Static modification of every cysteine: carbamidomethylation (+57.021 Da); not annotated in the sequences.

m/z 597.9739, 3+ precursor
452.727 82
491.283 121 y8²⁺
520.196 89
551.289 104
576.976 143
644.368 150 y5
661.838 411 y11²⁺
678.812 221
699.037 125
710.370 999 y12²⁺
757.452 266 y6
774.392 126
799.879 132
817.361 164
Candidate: M(ox)PKPPEDSHLEQIVR, probability 90%
Modifications: oxidation on M1; Calculated monoisotopic mass: 1790.8985 Da; Precursor error: +0.8 ppm; Explained intensity: 62%; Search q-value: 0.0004; Order not shown by the fragments: M1-K3, P5-D7, S8-H9, E11-R15

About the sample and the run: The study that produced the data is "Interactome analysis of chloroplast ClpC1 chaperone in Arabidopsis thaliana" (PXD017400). The origin of the sample is Arabidopsis thaliana. Sample details: material: rosette leaf, StrepTactin affinity eluate. Peptides were generated by digestion with trypsin. Instrument of acquisition: Q Exactive.